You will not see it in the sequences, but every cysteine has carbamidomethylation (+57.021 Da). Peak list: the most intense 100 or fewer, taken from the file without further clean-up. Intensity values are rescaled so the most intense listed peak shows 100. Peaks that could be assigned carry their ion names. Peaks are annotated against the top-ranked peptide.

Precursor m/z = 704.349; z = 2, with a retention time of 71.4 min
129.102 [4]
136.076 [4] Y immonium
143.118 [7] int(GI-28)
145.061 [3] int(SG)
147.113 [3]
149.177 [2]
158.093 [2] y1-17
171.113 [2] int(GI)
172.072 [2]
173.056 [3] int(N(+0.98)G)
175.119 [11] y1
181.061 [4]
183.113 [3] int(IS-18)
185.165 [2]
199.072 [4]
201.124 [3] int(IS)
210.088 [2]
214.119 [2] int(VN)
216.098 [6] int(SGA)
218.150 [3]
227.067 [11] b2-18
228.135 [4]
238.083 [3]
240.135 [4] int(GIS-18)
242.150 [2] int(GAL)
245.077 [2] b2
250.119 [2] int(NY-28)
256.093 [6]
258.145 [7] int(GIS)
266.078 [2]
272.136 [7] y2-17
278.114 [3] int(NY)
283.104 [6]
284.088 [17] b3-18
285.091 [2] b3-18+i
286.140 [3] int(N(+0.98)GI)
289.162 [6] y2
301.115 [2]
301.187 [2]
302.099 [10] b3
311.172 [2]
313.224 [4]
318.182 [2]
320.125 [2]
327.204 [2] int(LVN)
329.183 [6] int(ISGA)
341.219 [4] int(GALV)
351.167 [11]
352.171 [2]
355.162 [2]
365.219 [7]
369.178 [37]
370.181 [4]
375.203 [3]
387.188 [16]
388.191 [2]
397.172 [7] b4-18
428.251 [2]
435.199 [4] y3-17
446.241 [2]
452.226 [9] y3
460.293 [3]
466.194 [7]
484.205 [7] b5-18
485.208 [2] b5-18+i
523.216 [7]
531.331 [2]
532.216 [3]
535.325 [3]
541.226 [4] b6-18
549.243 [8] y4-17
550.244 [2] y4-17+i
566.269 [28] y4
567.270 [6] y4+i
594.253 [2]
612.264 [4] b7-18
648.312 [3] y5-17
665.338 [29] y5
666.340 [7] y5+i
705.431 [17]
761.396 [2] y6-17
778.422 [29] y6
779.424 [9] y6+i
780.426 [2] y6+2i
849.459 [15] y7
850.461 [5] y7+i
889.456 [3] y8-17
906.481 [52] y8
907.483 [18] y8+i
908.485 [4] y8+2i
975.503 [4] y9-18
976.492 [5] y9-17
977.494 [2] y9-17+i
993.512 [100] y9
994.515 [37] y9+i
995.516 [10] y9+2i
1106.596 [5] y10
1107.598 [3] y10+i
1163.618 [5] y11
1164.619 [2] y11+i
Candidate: EN(+0.98)GISGALVNYNR
Confidence: 98%
Mods: deamidation on N2
Calculated mass: 1406.6790 Da
Share of listed intensity explained: 75%
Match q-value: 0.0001
Protein: R-phenyllactate dehydratase, medium subunit (fldB, D5RC20)
Measured neutral mass: 1406.683 Da

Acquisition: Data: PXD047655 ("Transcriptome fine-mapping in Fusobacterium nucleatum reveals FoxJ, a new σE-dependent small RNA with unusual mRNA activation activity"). Sample origin: Fusobacterium nucleatum subsp. nucleatum ATCC 23726. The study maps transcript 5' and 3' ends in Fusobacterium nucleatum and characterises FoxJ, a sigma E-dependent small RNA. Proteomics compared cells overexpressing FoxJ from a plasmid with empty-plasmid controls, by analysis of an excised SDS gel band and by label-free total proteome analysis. Experimental condition: strain: ATCC 23726; material: cells; genome: NZ_CP028109.1. The digest was prepared with trypsin. The mass spectrometer used was Orbitrap Fusion, with HCD as the fragmentation method.